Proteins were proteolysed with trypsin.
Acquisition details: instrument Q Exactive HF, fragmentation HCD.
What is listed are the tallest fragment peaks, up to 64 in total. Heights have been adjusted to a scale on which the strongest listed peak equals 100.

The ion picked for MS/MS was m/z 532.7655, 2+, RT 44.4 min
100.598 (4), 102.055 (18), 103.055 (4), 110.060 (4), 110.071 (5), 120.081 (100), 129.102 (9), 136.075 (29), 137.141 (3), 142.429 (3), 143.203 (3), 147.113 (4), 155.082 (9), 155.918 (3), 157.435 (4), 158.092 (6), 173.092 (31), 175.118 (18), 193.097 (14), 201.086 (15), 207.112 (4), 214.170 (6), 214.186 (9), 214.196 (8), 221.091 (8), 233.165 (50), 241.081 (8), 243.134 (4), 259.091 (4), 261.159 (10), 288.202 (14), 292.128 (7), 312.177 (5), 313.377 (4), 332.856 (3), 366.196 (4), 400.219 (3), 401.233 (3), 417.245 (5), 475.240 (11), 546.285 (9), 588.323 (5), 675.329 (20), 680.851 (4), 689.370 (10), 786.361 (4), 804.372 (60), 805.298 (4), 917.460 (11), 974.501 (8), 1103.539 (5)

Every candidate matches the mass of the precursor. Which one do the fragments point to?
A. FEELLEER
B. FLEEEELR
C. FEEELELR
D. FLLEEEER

B: FLEEEELR. Counting the matched b and y ions gives 3 for A, 8 for B, 4 for C and 4 for D.

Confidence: very strong
Labelled peaks: imm F (120.081), y6 (804.372), a2 (233.165), y5 (675.329), imm E (102.055), y1 (175.118), y2 (288.202), y7 (917.460), b2 (261.159), y4 (546.285), int EE-18 (241.081), y1-17 (158.092), y3 (417.245), int LE (243.134), int EE (259.091), y6-18 (786.361), y3-17 (400.219)